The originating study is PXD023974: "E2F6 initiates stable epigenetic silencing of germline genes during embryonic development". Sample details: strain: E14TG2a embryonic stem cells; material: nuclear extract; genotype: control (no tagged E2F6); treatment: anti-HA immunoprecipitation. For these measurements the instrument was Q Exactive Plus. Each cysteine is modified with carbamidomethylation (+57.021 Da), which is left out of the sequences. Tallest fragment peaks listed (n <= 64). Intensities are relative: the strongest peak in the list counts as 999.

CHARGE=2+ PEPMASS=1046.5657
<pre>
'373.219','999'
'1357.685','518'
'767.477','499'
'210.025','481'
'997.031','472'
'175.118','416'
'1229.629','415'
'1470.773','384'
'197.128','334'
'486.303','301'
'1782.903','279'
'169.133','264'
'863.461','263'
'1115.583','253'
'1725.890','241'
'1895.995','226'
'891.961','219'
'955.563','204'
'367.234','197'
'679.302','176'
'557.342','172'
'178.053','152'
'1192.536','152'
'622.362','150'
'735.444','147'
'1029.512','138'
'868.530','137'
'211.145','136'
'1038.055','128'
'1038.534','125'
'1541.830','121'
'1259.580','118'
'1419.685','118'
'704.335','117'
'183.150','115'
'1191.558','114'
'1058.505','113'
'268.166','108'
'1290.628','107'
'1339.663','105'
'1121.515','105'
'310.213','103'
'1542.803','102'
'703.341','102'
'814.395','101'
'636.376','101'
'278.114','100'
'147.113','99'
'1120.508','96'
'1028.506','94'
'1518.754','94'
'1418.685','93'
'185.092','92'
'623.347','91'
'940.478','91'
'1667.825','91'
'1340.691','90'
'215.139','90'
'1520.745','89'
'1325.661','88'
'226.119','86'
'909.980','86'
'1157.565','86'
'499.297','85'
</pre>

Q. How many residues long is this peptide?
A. 20 residues.

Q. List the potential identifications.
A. VPLGPSALQNCSTPLALPTR, probability 99%

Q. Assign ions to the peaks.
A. 373.219 = y3, 1357.685 = y12, 767.477 = y7, 997.031 = y19++, 175.118 = y1, 1229.629 = y11, 1470.773 = y13, 197.128 = b2, 486.303 = y4, 1782.903 = y17, 169.133 = a2, 863.461 = y16++, 1115.583 = y10, 1725.890 = y16, 1895.995 = y18, 891.961 = y17++, 955.563 = y9, 367.234 = b4, 557.342 = y5, 622.362 = b7, 735.444 = b8, 868.530 = y8, 211.145 = int. PL, 1038.055 = precursor-NH3++, 1541.830 = y14, 183.150 = int. PL-CO, 268.166 = int. PLG, 1339.663 = y12-H2O, 310.213 = b3, 1518.754 = b15-NH3, 185.092 = int. PS, 1325.661 = b13

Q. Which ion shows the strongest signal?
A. The peak at m/z 373.219 is assigned to y3, which represents the last 3 residues (PTR), charge 1+.